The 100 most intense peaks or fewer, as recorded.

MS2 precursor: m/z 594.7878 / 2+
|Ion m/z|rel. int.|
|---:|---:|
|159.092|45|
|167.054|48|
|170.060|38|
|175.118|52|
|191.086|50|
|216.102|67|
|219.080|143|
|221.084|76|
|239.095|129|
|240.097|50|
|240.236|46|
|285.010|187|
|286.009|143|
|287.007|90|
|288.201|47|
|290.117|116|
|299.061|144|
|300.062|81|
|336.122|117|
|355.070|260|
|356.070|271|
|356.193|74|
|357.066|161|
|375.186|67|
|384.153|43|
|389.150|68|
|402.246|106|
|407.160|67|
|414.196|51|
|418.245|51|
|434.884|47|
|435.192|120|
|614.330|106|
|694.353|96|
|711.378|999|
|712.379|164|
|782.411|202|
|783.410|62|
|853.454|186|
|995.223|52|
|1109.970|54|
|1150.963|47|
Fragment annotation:
m/z 175.12: y_1
m/z 191.09: internal M[Oxidation]A-28
m/z 219.08: internal M[Oxidation]A
m/z 288.20: y_2
m/z 290.12: internal M[Oxidation]AA
m/z 336.12: b_3
m/z 356.19: y_6^2
m/z 389.15: b_4-18
m/z 402.25: y_3
m/z 407.16: b_4
m/z 414.20: b_5-64
m/z 614.33: y_5
m/z 694.35: y_6-17
m/z 711.38: y_6
m/z 712.38: y_6 13C
m/z 782.41: y_7
m/z 783.41: y_7 13C
m/z 853.45: y_8
Candidate: STM[Oxidation]AAPPDNLR
Posterior probability: 0.99
Precursor mass error: +0.5 ppm
From protein: chitinase (AFUA_3G07160, A4D9F7)

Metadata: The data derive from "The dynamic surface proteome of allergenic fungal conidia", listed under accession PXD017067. The study profiles surface-exposed and secreted proteins of allergenic fungal conidia by trypsin shaving, comparing the Aspergillus fumigatus surface proteome across growth temperatures and germination stages, and extends the comparison to Alternaria alternata, Penicillium rubens and Cladosporium herbarum. Conditions of this sample: strain: CEA10; material: resting conidia. Peptides were produced with trypsin as the protease. Recorded on Q Exactive.